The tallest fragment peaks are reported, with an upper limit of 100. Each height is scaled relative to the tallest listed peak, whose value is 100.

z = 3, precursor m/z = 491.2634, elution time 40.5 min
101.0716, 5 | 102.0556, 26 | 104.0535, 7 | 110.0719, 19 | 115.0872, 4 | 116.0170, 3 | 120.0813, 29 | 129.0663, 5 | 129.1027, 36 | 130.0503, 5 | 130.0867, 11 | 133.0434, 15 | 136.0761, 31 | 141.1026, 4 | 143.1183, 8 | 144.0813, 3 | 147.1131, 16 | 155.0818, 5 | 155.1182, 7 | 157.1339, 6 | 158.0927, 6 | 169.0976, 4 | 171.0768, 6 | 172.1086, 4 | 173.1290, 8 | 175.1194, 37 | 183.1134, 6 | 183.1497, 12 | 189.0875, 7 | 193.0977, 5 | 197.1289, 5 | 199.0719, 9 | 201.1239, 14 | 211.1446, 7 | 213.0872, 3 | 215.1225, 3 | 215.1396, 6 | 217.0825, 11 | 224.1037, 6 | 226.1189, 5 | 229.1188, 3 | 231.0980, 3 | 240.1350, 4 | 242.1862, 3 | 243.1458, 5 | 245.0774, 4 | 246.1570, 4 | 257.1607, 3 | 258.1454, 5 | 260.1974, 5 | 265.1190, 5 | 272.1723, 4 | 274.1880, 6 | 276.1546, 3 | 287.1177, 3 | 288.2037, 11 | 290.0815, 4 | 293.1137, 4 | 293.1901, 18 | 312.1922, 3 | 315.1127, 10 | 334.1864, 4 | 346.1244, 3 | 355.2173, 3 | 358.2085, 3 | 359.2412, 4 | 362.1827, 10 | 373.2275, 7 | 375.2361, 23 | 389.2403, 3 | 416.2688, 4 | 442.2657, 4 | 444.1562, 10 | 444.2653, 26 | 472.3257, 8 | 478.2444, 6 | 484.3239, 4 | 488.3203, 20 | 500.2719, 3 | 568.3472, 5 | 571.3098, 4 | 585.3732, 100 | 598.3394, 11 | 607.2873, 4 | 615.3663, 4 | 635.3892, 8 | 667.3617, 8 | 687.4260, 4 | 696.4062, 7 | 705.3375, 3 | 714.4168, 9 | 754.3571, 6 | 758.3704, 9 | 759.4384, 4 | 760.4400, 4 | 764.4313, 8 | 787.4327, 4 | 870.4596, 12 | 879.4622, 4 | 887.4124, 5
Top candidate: KLMAPGC[+57.0215]EPLTVR, almost certain
Calculated mass: 1470.7687 Da; Error: -0.2 ppm; Share of listed intensity explained: 43%; Cleavages seen: 10 of 12; Protein: L-fucose kinase (FCSK, Q8N0W3); Protein positions: 994-1006; Observed mass: 1470.768 Da; Order not shown by the fragments: K1-L2, P5-G6
Fragment assignments:
m/z 102.0556: imm(E)
m/z 104.0535: imm(M)
m/z 133.0434: imm(C(cam))
m/z 158.0927: y1-NH3
m/z 175.1194: y1
m/z 226.1189: APG internal
m/z 242.1862: b2
m/z 257.1607: y2-NH3
m/z 274.1880: y2
m/z 293.1901: y5^2
m/z 312.1922: PLT internal
m/z 315.1127: PGC[+57.0215] internal
m/z 355.2173: b3-H2O
m/z 358.2085: y3-NH3
m/z 373.2275: b3
m/z 375.2361: y3
m/z 416.2688: a4
m/z 444.1562: PGC[+57.0215]E internal
m/z 444.2653: b4
m/z 488.3203: y4
m/z 568.3472: y5-NH3
m/z 585.3732: y5
m/z 598.3394: b6
m/z 607.2873: y11-NH3^2
m/z 696.4062: y6-H2O
m/z 714.4168: y6
m/z 758.3704: b7
m/z 887.4124: b8

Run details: Source organism: Homo sapiens. Sample details: material: kidney tissue; method: LC-MS/MS, Q Exactive HF. Enzymatic digestion was performed using trypsin. Peptides were fragmented with HCD.